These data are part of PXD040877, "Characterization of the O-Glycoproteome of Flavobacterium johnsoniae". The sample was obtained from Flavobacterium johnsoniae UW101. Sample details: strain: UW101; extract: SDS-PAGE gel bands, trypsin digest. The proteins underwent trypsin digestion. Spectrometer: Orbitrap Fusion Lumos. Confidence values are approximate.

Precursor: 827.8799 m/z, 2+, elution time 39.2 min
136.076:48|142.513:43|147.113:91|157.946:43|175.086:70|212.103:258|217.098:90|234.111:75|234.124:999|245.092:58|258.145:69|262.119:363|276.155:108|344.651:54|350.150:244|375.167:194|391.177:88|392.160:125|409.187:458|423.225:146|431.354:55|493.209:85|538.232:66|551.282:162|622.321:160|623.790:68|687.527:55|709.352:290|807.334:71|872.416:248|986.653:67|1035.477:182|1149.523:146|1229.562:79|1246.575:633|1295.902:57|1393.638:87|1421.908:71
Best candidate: NFFPNYYSAGAFEK
ID confidence: very high
Alternative assignments: none found
Elemental formula: C80H103N17O22
Calculated mass: 1653.7464 Da
Precursor error: -0.7 ppm
Matched intensity: 81%
Measured neutral mass: 1653.745 Da
Order taken from the database: N1-F2, G10-A11
Annotated peaks:
- a2, 234.124
- y11, 1246.575
- b3, 409.187
- b2, 262.119
- y7, 709.352
- int PN, 212.103
- y8, 872.416
- int PNY, 375.167
- y9, 1035.477
- y5, 551.282
- y6, 622.321
- y3, 423.225
- y10, 1149.523
- b3-NH3, 392.160
- y2, 276.155
- y1, 147.113
- b3-H2O, 391.177
- y12, 1393.638
- y2-H2O, 258.145
- y11^2, 623.790
- int PNYY, 538.232
- b2-NH3, 245.092
- imm(Y), 136.076